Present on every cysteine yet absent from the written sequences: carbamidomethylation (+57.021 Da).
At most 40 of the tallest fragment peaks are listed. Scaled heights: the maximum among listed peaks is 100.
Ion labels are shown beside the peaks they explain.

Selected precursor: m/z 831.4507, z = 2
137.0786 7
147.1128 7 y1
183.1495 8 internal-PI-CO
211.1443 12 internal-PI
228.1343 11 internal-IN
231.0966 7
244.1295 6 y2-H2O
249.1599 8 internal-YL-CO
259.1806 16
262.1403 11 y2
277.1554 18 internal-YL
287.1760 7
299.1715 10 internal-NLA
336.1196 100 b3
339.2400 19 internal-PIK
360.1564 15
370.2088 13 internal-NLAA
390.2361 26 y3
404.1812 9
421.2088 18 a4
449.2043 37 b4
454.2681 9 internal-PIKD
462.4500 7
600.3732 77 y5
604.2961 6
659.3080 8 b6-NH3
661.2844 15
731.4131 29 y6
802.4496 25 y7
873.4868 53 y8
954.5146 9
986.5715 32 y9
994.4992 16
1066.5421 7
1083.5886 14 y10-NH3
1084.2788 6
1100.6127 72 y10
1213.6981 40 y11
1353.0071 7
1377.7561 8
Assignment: GDYLINLAAMPIKDK - confident
Calculated monoisotopic mass: 1660.8858 Da; Error: +0.6 ppm; Intensity explained: 82%; Cleavages seen: 11 of 14; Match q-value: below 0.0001; Precursor neutral mass: 1660.887 Da; Order not shown by the fragments: G1-Y3, P11-I12

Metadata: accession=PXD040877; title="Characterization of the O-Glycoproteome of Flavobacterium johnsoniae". The sample was taken from Flavobacterium johnsoniae UW101. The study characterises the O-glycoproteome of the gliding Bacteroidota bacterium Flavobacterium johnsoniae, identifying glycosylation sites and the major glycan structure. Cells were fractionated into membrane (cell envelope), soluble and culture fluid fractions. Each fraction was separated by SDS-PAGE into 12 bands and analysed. Cleaved with trypsin. Recorded on Orbitrap Fusion Lumos.